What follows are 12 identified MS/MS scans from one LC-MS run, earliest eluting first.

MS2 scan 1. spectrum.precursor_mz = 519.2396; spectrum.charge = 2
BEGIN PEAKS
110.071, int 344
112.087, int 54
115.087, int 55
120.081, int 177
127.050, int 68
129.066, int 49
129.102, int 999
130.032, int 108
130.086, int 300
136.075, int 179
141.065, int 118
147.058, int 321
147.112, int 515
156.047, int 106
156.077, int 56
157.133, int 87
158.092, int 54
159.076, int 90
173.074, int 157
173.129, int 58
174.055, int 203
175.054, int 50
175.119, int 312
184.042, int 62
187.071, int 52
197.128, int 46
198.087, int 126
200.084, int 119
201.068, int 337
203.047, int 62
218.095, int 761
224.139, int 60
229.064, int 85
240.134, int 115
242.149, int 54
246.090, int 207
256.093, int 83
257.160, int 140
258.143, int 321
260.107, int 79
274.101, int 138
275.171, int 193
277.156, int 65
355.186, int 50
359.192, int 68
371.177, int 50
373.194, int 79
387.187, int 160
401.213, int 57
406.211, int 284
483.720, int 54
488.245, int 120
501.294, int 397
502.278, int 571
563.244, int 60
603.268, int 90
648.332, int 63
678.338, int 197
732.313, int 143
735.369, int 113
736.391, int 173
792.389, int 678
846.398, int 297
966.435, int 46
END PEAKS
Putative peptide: AC[+71.0371]GSEIMQK
Conf.: 0.90
Organism: Homo sapiens
Marked peaks: {"y1-H2O": 129.102, "a2": 218.095, "y7": 792.389, "y1": 147.112, "y2-NH3": 258.143, "y1-NH3": 130.086, "y3": 406.211, "b2": 246.090, "y2": 275.171, "internal GSEI": 387.187, "y2-H2O": 257.160, "internal GSE": 274.101, "y6": 735.369, "internal GSE-H2O": 256.093, "y5": 648.332, "y8(2+)": 483.720, "y8": 966.435}

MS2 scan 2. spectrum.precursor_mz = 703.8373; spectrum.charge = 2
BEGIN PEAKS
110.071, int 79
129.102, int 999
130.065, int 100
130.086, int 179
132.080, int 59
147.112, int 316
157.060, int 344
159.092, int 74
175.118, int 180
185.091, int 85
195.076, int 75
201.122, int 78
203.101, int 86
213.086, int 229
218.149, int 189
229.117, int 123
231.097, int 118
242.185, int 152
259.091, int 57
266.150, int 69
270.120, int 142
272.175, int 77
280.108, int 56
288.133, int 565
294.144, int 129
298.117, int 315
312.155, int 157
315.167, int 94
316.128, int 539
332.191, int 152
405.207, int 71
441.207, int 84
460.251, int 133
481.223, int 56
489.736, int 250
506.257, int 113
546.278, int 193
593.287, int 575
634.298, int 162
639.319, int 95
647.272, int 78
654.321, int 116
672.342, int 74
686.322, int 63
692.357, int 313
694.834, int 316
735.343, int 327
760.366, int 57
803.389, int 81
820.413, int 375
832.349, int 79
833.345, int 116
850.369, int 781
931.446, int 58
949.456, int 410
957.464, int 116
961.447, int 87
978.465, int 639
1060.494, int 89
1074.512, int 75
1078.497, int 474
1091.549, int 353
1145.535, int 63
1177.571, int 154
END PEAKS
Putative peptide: EWLKDTC[+71.0371]GANAK
Conf.: 0.90
Organism: Homo sapiens
Marked peaks: {"y1-H2O": 129.102, "y8": 850.369, "y9": 978.465, "a2": 288.133, "b2": 316.128, "y10": 1091.549, "y7": 735.343, "y1": 147.112, "parent-H2O(2+)": 694.834, "b2-H2O": 298.117, "y9(2+)": 489.736, "y10(2+)": 546.278, "y2": 218.149, "y1-NH3": 130.086, "y6": 634.298, "y3": 332.191, "internal LK": 242.185, "y5": 460.251, "b5-H2O": 654.321, "y8-NH3": 833.345, "y11(2+)": 639.319, "y3-NH3": 315.167, "y2-NH3": 201.122, "imm. W": 159.092, "y9-NH3(2+)": 481.223}

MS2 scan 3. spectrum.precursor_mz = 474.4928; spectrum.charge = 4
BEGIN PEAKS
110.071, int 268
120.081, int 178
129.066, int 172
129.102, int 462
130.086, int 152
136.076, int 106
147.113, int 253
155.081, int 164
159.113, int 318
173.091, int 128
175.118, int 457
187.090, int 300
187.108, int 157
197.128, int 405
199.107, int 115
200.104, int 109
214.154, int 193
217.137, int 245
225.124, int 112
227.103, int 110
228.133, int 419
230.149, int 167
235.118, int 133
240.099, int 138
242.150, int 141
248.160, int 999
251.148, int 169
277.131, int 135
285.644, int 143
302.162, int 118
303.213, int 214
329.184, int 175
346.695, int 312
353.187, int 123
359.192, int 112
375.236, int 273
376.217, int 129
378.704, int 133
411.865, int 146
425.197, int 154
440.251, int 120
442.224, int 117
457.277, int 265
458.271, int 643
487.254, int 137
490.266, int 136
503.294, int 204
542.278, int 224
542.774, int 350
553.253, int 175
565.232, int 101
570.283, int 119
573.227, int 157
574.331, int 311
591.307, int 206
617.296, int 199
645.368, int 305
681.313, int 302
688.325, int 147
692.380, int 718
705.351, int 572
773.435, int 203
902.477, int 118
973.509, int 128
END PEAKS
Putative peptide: HLC[+71.0371]QQLQAEQAAAEKR
Conf.: 0.90
Organism: Homo sapiens
Marked peaks: {"y1": 175.118, "y10-NH3(2+)": 542.774, "y5": 574.331, "y6": 645.368, "b5": 681.313, "imm. H": 110.071, "y10-H2O(2+)": 542.278, "y2": 303.213, "y4": 503.294, "y7": 773.435, "b10-NH3(2+)": 617.296, "internal AEK": 329.184, "b4": 553.253, "b2": 251.148, "b3": 425.197, "b12-NH3(2+)": 688.325, "y9(2+)": 487.254, "b4(2+)": 277.131, "y7-NH3(2+)": 378.704, "y9": 973.509, "y8": 902.477}

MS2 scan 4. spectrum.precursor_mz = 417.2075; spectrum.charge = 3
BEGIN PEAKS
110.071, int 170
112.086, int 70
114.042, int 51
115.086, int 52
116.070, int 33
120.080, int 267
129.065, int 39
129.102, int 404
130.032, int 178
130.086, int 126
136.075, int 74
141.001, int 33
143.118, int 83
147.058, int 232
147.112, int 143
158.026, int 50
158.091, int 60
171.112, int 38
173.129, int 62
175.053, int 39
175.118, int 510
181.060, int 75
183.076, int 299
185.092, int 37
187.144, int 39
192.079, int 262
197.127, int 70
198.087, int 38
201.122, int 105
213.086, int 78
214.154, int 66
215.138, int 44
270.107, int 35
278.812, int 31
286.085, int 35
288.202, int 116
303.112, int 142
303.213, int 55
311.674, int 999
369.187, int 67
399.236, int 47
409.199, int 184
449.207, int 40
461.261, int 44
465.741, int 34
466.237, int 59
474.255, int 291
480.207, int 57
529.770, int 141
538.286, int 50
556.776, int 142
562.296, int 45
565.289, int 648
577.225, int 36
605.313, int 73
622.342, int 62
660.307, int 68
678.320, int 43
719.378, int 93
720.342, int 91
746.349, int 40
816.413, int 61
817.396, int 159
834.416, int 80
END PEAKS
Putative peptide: C[+71.0371]QLPDGSFRR
Conf.: 0.90
Organism: Homo sapiens
Marked peaks: {"y5(2+)": 311.674, "y1": 175.118, "y8(2+)": 474.255, "imm. F": 120.080, "a1": 147.058, "y7-NH3(2+)": 409.199, "y7-NH3": 817.396, "b2": 303.112, "y9-NH3(2+)": 529.770, "y6-NH3": 720.342, "y7": 834.416, "internal PD": 213.086, "y5-NH3": 605.313, "imm. R-NH3": 112.086, "internal PDGSFR": 660.307, "y6(2+)": 369.187, "y5": 622.342, "y7-H2O": 816.413, "y1-NH3": 158.091, "y9(2+)": 538.286, "y3-NH3": 461.261, "internal PD-CO": 185.092, "internal PDG": 270.107, "b2-NH3": 286.085, "y8-NH3(2+)": 465.741, "y7(3+)": 278.812}

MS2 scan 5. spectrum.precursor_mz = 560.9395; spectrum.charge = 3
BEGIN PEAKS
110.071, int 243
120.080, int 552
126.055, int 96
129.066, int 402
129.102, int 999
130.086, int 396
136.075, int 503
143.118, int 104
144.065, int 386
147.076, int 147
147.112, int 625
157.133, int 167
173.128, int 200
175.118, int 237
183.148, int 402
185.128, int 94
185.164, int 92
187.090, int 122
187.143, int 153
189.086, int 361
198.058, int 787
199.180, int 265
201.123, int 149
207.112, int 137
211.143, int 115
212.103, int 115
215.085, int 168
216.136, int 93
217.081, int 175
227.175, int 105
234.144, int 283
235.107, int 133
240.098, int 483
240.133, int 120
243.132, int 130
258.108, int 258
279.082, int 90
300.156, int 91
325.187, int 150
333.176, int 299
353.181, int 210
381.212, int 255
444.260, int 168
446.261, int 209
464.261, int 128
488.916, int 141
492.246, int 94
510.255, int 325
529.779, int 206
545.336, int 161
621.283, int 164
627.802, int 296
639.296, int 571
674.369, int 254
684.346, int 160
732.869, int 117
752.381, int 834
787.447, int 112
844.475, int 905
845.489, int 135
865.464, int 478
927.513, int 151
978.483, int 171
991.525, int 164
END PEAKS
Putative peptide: DTPISEGPKDFEFAK
Conf.: 0.90
Precursor error: -4.5 ppm
Organism: Homo sapiens
Marked peaks: {"y1-H2O": 129.102, "y1": 147.112, "imm. F": 120.080, "y1-NH3": 130.086, "a2": 189.086, "y11(2+)": 627.802, "b2": 217.081, "y12(2+)": 684.346, "y2-NH3": 201.123, "y13(3+)": 488.916, "y13(2+)": 732.869}
Likely co-fragmented peptide: MM[+15.9949]GLEVLGEK (2+), giving b2 279.082, y3 333.176, y4 446.261, y6 674.369, y8 844.475

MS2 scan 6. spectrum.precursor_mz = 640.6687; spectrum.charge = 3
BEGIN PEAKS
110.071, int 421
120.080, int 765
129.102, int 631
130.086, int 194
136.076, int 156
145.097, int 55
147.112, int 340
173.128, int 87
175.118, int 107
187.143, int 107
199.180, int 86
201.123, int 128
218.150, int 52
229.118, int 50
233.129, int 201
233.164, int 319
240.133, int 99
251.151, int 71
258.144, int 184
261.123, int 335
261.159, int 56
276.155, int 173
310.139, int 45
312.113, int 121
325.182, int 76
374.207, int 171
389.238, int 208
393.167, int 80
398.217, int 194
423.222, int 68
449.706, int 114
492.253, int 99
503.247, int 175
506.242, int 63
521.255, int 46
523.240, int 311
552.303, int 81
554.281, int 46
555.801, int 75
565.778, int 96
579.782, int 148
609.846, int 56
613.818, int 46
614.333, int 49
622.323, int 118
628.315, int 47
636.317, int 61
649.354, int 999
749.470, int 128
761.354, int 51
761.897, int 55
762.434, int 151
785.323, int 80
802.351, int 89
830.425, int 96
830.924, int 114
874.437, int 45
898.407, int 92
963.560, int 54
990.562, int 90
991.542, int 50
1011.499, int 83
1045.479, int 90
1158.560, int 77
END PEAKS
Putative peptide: FLHC[+71.0371]TEKDLIPYLEK
Conf.: 0.90
Organism: Homo sapiens
Marked peaks: {"y5": 649.354, "imm. F": 120.080, "y1-H2O": 129.102, "imm. H": 110.071, "y1": 147.112, "internal PY": 261.123, "a2": 233.164, "b8(2+)": 523.240, "y3": 389.238, "internal PY-CO": 233.129, "y1-NH3": 130.086, "b3": 398.217, "y2-H2O": 258.144, "internal PYLE": 503.247, "y2": 276.155, "internal IPY": 374.207, "imm. Y": 136.076, "y6": 762.434, "b9(2+)": 579.782, "internal DL-CO": 201.123, "internal HC[+71.0371]": 312.113, "y13(2+) iso1": 830.924, "y13(2+)": 830.425, "y8": 990.562, "b8": 1045.479, "b6": 802.351, "y4": 552.303, "b9": 1158.560, "y5(2+)": 325.182, "internal LH": 251.151, "b10(2+)": 636.317, "b2": 261.159, "y12(2+)": 761.897, "internal DL": 229.118}

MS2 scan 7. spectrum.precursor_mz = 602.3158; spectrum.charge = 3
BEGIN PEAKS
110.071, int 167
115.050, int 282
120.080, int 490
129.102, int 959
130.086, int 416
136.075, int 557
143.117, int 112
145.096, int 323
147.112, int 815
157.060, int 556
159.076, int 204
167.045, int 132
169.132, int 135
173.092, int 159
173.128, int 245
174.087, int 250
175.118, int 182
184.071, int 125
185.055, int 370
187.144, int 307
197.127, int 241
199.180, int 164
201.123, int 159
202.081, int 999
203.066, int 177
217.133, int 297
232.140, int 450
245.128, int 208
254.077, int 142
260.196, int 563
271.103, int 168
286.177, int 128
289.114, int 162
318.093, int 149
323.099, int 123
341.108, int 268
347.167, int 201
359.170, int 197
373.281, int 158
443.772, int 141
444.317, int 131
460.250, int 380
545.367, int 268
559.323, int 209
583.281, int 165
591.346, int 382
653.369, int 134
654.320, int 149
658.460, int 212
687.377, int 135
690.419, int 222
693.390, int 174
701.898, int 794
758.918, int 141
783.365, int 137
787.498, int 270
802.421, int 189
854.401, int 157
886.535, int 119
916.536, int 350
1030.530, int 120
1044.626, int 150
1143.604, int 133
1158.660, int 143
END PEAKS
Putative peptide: SNSNPFNKEELTAILK
Conf.: 0.99
Precursor error: -6.1 ppm
Organism: Homo sapiens
Marked peaks: {"b2": 202.081, "y1-H2O": 129.102, "y1": 147.112, "y12(2+)": 701.898, "y2": 260.196, "imm. F": 120.080, "y1-NH3": 130.086, "b2-NH3": 185.055, "y8": 916.536, "internal TA-CO": 145.096, "y3(2+)": 187.144, "internal PF-CO": 217.133, "y7": 787.498, "y5": 545.367, "a2": 174.087, "y6": 658.460, "internal PF": 245.128, "internal NPF": 359.170, "y12-NH3(2+)": 693.390, "b3-H2O": 271.103, "b3": 289.114, "internal TA": 173.092, "y3": 373.281, "y9": 1044.626, "y10": 1158.660, "y13(2+)": 758.918, "y11(2+)": 653.369, "y4": 444.317, "internal LTA": 286.177, "b2-H2O": 184.071}

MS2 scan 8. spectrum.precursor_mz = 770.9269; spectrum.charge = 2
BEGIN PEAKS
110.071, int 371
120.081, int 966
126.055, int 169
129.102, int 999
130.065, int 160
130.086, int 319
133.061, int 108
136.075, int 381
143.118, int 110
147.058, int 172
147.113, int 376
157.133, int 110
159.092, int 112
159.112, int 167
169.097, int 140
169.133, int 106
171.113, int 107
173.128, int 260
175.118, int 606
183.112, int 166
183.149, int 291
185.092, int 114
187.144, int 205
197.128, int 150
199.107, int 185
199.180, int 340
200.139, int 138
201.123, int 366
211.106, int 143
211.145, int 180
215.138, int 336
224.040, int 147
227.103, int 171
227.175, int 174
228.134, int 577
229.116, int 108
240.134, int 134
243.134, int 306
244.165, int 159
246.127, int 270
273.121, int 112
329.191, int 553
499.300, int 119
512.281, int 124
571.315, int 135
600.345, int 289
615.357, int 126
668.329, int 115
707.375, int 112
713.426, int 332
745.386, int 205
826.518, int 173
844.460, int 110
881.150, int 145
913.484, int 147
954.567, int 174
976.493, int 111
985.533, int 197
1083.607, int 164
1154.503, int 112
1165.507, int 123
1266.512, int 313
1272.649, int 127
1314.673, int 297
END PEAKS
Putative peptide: LLGC[+71.0371]EQLLTAVPGR
Conf.: 0.90
Organism: Homo sapiens
Marked peaks: {"y1": 175.118, "y3": 329.191, "a2": 199.180, "y7": 713.426, "y12": 1314.673, "y6": 600.345, "y9": 954.567, "b2": 227.175, "y8": 826.518, "y10": 1083.607, "y5": 499.300}

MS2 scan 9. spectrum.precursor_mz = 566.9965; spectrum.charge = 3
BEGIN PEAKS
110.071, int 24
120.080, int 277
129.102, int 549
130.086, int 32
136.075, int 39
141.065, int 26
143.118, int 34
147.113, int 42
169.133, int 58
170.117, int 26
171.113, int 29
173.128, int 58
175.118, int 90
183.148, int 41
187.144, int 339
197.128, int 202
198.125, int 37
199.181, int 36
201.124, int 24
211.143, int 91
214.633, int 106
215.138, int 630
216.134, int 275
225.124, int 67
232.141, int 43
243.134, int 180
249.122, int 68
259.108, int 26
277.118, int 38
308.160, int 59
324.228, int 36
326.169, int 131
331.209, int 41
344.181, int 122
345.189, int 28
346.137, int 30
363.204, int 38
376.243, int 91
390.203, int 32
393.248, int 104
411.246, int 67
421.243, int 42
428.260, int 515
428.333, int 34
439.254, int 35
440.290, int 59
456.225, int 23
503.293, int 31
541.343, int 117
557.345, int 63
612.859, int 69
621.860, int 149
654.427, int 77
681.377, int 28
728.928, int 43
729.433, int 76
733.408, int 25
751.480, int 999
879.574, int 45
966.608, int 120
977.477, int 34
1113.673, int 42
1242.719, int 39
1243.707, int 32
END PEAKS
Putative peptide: ELTIEFSKPLLPVGR
Conf.: 0.99
Precursor error: -2.3 ppm
Organism: Homo sapiens
Marked peaks: {"y7": 751.480, "a2": 215.138, "y4": 428.260, "imm. F": 120.080, "internal SK": 216.134, "internal PV": 197.128, "b2": 243.134, "y11(2+)": 621.860, "b3-H2O": 326.169, "b3": 344.181, "y9": 966.608, "y5": 541.343, "y4(2+)": 214.633, "y7(2+)": 376.243, "internal PL": 211.143, "y1": 175.118, "y6": 654.427, "y13(2+) iso1": 729.433, "y11-H2O(2+)": 612.859, "internal EF-CO": 249.122, "b2-H2O": 225.124, "y10(2+)": 557.345, "y8(2+)": 440.290, "internal PV-CO": 169.133, "y8": 879.574, "y13(2+)": 728.928, "y2": 232.141, "y10": 1113.673, "internal PL-CO": 183.148, "y3": 331.209, "y11": 1242.719, "internal FSK": 363.204, "internal EF": 277.118, "internal SK-H2O": 198.125, "internal PLL": 324.228, "b4-H2O": 439.254, "internal IEF": 390.203, "internal FSK-H2O": 345.189, "internal EF-H2O": 259.108}

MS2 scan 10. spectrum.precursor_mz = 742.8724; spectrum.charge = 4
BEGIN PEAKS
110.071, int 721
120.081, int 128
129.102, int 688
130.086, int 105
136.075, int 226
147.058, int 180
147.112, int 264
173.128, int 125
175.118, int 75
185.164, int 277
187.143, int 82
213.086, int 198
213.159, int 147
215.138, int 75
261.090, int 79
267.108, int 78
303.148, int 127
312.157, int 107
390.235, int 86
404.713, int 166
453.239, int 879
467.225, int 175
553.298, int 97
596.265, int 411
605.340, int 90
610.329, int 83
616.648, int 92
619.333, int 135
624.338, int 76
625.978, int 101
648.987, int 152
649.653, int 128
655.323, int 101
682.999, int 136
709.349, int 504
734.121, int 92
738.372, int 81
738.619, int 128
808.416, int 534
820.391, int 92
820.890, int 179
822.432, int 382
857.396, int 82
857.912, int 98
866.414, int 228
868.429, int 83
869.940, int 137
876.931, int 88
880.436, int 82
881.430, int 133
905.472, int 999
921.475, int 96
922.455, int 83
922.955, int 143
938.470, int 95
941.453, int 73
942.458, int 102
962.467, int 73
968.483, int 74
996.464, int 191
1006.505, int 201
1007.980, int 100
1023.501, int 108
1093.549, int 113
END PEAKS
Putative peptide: [+42.0106]-STVHEILC[+71.0371]KLSLEGDHSTPPSAYGSVK
Conf.: 0.90
Marked peaks: {"y9": 905.472, "y9(2+)": 453.239, "imm. H": 110.071, "y1-H2O": 129.102, "y8": 808.416, "b6": 709.349, "b5": 596.265, "b7": 822.432, "y1": 147.112, "y17(2+)": 866.414, "imm. Y": 136.075, "y10": 1006.505, "b2-H2O": 213.086, "b8": 996.464, "b4": 467.225, "y8(2+)": 404.713, "y18(2+)": 922.955, "b15(2+)": 869.940, "b10(2+)": 619.333, "parent-NH3(4+)": 738.619, "internal C[+71.0371]K": 303.148, "y11": 1093.549, "b18-H2O(2+)": 1023.501, "b3-H2O": 312.157, "y1-NH3": 130.086, "b16(3+)": 625.978, "y5": 553.298, "b16(2+)": 938.470, "y4": 390.235, "b10-H2O(2+)": 610.329, "y17-H2O(2+)": 857.396, "y24(3+)": 880.436, "parent-H2O(4+)": 738.372, "internal HE": 267.108, "y6": 624.338, "a8": 968.483, "b26(3+)": 941.453}

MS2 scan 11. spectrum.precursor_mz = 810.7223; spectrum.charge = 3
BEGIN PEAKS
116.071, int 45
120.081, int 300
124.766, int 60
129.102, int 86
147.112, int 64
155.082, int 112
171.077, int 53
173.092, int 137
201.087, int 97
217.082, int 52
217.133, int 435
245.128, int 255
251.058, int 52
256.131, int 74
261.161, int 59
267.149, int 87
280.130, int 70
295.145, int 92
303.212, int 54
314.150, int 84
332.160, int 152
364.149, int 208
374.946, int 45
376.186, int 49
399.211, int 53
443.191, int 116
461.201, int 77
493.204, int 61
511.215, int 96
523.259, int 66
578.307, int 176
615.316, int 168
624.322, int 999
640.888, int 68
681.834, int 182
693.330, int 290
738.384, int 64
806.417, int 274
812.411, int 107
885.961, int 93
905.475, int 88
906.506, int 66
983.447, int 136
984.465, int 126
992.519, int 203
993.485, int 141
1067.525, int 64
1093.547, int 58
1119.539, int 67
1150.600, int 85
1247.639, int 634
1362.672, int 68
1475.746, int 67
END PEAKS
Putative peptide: EAPFSEFFLDPGTSVLDTC[+71.0371]RK
Conf.: 0.90
Organism: Homo sapiens
Marked peaks: {"y11(2+)": 624.322, "y11": 1247.639, "internal PF-CO": 217.133, "imm. F": 120.081, "y5": 693.330, "y6": 806.417, "internal PF": 245.128, "internal FSE": 364.149, "y8": 992.519, "y12(2+)": 681.834, "y4": 578.307, "y11-H2O(2+)": 615.316, "internal PFS": 332.160, "y17(2+)": 993.485, "a2": 173.092, "y17-H2O(2+)": 984.465, "internal PG": 155.082, "b2": 201.087, "internal FSEF": 511.215, "internal FF": 295.145, "y7": 905.475, "internal FF-CO": 267.149, "y1-H2O": 129.102, "y10": 1150.600, "internal PFS-H2O": 314.150, "internal PFSE": 461.201, "internal PGT": 256.131, "b3-H2O": 280.130, "y12": 1362.672, "y13": 1475.746, "y1": 147.112, "y13(2+)": 738.384, "internal FL": 261.161, "y2": 303.212, "internal SE": 217.082, "internal FLD": 376.186}

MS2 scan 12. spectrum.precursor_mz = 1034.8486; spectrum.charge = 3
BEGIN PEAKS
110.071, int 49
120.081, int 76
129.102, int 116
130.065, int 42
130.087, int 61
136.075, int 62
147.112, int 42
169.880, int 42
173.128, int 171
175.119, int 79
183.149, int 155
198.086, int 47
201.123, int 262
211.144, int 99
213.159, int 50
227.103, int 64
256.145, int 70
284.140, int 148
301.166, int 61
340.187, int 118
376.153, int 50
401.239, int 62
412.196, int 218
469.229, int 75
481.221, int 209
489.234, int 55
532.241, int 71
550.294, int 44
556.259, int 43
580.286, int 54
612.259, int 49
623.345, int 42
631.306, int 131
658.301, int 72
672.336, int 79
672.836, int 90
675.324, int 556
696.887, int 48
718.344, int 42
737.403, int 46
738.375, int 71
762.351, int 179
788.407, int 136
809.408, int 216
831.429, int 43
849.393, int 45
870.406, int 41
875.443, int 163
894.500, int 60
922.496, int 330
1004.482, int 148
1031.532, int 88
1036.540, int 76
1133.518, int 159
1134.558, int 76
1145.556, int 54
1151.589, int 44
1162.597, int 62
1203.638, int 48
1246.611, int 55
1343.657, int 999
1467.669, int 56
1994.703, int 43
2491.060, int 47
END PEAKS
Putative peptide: TVLSPGFTEVMPWQSVPLEESLPTC[+71.0371]QR
Conf.: 0.90
Organism: Homo sapiens
Marked peaks: {"y11": 1343.657, "y5": 675.324, "b2": 201.123, "internal PWQ": 412.196, "a2": 173.128, "y7": 875.443, "y9": 1133.518, "internal PL-CO": 183.149, "internal PW": 284.140, "y8": 1004.482, "y6": 788.407, "internal PGFTEV": 631.306, "internal PLE": 340.187, "internal PL": 211.144, "y11(2+) iso1": 672.836, "b10": 1031.532, "y1": 175.119, "y11(2+)": 672.336, "imm. F": 120.081, "internal PLEE": 469.229, "y5-NH3": 658.301, "internal PGFTE": 532.241, "internal PW-CO": 256.145, "b4": 401.239, "b11": 1162.597, "y10": 1246.611, "internal VL": 213.159, "internal PLEES": 556.259}

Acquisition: Material from Homo sapiens was analysed. The study looks for interaction partners that may mediate oncogenesis driven by the FGFR3-TACC3 fusion in lung cancer. FLAG immunoprecipitates from A549 cells expressing FGFR3 or one of two FGFR3-TACC3 fusion variants (FTS, FTL) were analysed by label-free quantitative proteomics. Experimental condition: strain: A549; material: cell lysate immunoprecipitate; genotype: FGFR3 overexpression; extract: anti-FLAG immunoprecipitation. Proteins were proteolysed with trypsin. The measurements used Orbitrap Exploris 480 as the mass spectrometer and HCD for fragmentation.